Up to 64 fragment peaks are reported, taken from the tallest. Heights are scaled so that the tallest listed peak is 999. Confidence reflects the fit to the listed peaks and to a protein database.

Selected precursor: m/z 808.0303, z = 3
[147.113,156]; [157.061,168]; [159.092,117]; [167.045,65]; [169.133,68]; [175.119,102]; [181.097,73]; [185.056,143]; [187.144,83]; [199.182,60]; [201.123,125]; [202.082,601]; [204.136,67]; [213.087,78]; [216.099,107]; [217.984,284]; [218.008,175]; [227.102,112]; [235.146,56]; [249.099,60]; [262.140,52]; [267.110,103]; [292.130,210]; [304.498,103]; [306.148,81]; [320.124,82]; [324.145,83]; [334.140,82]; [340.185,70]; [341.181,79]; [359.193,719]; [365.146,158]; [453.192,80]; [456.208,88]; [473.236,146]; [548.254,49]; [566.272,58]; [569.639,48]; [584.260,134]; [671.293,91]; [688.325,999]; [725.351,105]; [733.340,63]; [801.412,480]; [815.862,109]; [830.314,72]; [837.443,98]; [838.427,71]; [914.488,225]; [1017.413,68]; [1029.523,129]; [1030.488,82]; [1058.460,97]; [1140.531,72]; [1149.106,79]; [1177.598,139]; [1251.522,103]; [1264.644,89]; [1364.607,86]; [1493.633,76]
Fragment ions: 147.11 [y1 +K], 262.14 [y2 +D], 359.19 [y3 +P], 473.24 [y4 +N], 688.33 [y6 +SQ], 801.41 [y7 +I], 914.49 [y8 +L], 1029.52 [y9 +D], 1251.52 [y10 +C[Cysteinyl]], 1364.61 [y11 +L], 815.86 [y13++ +HE], 202.08 [b2 +SN], 365.15 [b3 +Y], 1058.46 [b8], 341.18 [y3-H2O], 456.21 [y4-NH3], 584.26 [y5-NH3], 671.29 [y6-NH3], 185.06 [b2-NH3], 201.12 [internal IS], 213.09 [internal PD], 216.10 [internal SQ], 249.10 [internal HE-H2O], 267.11 [internal HE], 292.13 [internal YQ], 324.15 [internal WH], 566.27 [internal LWHE], 159.09 [Imm-W]
Top candidate: SNYQLWHELC[Cysteinyl]DLISQNPDK, 0.90
Modifications: cysteinylation on C10 | Intensity explained: 65% | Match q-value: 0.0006 | Observed mass: 2421.069 Da | Order not shown by the fragments: S1-N2, Q4-W6, H7-E8, S14-Q15

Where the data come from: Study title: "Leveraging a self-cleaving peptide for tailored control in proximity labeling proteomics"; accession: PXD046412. The sample was taken from Homo sapiens. Recorded for this sample: material: cells; extract: streptavidin pull-down of biotinylated proteins. Digestion enzyme: trypsin. Instrument used: Q Exactive HF. Peaks come from MaxQuant's processed lists, in which most multiply charged fragments are given as 1+.